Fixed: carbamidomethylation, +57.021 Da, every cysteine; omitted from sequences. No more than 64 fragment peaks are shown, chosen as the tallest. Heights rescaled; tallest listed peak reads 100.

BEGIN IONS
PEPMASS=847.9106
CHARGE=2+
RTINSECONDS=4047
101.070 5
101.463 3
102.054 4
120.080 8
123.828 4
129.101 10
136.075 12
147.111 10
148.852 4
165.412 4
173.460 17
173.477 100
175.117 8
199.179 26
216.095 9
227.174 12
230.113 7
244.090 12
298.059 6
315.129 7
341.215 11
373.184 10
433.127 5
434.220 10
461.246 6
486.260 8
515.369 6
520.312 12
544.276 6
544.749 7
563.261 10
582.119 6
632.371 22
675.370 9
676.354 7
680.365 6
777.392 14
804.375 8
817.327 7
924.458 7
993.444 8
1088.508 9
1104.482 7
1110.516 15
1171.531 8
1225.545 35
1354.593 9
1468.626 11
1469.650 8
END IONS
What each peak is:
102.054 immonium E
120.080 immonium F
129.101 y1-H2O
147.111 y1
199.179 a2
227.174 b2
341.215 b3
434.220 y4
563.261 y5
777.392 y7
924.458 y8
1110.516 y10
1225.545 y11
1354.593 y12
1468.626 y13
Proposed sequence: LLNEN[Deamidated]GEFTIETEGK [very strong, 99%]
Formula: C73H115N17O29
Theoretical neutral mass: 1693.8047 Da
Error: +1.2 ppm
Matched intensity: 35%
Bond coverage: 9 of 14
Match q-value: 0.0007

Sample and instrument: Organism of origin: Labeo rohita. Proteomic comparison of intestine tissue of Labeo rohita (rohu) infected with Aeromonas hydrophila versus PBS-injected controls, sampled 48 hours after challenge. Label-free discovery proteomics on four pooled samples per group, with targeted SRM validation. Recorded for this sample: material: intestine tissue; treatment: vehicle (PBS injection); time: 48 hours post infection. Enzyme used for proteolysis: trypsin. Data were collected with HCD fragmentation on Orbitrap Fusion.